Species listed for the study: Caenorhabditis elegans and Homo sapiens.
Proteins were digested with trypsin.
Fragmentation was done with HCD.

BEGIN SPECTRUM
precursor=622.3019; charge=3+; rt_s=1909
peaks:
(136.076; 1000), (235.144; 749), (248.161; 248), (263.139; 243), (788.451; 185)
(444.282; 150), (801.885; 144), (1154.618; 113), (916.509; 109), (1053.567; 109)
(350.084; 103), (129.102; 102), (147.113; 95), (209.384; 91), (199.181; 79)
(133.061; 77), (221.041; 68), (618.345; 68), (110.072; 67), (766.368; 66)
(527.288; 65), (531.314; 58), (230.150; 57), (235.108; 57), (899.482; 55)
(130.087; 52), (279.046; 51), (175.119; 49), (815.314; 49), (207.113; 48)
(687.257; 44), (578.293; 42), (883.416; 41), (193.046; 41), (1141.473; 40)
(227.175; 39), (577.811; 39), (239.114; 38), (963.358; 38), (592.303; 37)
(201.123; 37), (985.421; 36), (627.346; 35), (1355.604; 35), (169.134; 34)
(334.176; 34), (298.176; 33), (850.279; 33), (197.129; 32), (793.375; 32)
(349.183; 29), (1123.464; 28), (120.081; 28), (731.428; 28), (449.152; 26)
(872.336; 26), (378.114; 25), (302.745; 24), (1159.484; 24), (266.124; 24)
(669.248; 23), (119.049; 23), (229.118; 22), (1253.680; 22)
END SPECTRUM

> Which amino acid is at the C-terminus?
Lysine (K)

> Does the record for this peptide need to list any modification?
Yes, the peptide is modified: methylthio (MMTS) blocking on C4.

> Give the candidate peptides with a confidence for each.
VYAC[+45.9877]EVTHQGLSSPVTK (prob. 0.99)

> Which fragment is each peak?
110.072 imm. H, 129.102 y1-H2O, 130.087 y1-NH3, 136.076 imm. Y, 147.113 y1, 169.134 internal-PV-CO, 193.046 internal-AC[+45.9877]-CO, 197.129 internal-PV, 201.123 internal-VT, 207.113 internal-YA-CO, 221.041 internal-AC[+45.9877], 229.118 internal-EV, 230.150 y2-H2O, 235.108 internal-YA, 235.144 a2, 239.114 internal-TH, 248.161 y2, 263.139 b2, 266.124 internal-HQ, 279.046 internal-C[+45.9877]E, 298.176 internal-PVT, 334.176 b3, 350.084 internal-AC[+45.9877]E, 378.114 internal-C[+45.9877]EV, 444.282 y4, 449.152 internal-AC[+45.9877]EV, 527.288 y10++, 531.314 y5, 577.811 y11++, 618.345 y6, 627.346 y12++, 731.428 y7, 766.368 y14++, 788.451 y8, 793.375 y15-NH3++, 801.885 y15++, 883.416 y16++, 899.482 y9-NH3, 916.509 y9, 1053.567 y10, 1154.618 y11, 1253.680 y12

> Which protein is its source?
Immunoglobulin kappa constant (IGKC, P01834, Homo sapiens), residues 84 to 100; number of other genes with the same peptide: 1.

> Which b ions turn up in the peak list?
b2 and b3.

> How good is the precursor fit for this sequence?
The m/z should be 622.3026 in theory, so the error is -1.1 ppm.